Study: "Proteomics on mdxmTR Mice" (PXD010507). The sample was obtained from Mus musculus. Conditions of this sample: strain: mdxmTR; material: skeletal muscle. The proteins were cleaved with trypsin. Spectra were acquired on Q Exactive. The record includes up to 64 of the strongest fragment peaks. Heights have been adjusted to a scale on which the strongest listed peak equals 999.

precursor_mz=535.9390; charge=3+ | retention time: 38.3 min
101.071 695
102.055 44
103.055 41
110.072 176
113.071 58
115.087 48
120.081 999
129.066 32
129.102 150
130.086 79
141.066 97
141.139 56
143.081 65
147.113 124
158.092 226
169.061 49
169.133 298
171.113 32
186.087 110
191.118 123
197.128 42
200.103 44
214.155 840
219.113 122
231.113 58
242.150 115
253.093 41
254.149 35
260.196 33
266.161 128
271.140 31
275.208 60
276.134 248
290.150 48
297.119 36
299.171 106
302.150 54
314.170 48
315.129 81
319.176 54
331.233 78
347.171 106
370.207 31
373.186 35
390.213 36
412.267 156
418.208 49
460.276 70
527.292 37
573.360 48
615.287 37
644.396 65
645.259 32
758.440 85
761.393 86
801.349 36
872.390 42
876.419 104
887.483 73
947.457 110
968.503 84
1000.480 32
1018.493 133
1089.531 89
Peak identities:
y1 +K 147.113
y2 +K 275.208
y3 +H 412.267
y4 +D 527.292
y6 +SF 761.393
y7 +D 876.419
y8 +A 947.457
y9 +A 1018.493
y10 +A 1089.531
b1 +[Carbamidomethyl]-A 129.066
b2 +I 242.150
b3 +G 299.171
b4 +A 370.207
y1-H2O 129.102
y1-NH3 130.086
y9-H2O 1000.480
a1 101.071
a2 214.155
internal-AA-CO 115.087
internal-AA 143.081
internal-IG 171.113
internal-AF-CO 191.118
internal-AF 219.113
internal-DH 253.093
internal-HK 266.161
internal-GAF 276.134
internal-AFA 290.150
internal-GAFA 347.171
H immonium 110.072
F immonium 120.081
Match: [Carbamidomethyl]-AIGAFAAADSFDHKK
Probability: 85%
Alternatives: none found
Intensity explained: 69%; Species: Mus musculus; Measured neutral mass: 1604.795 Da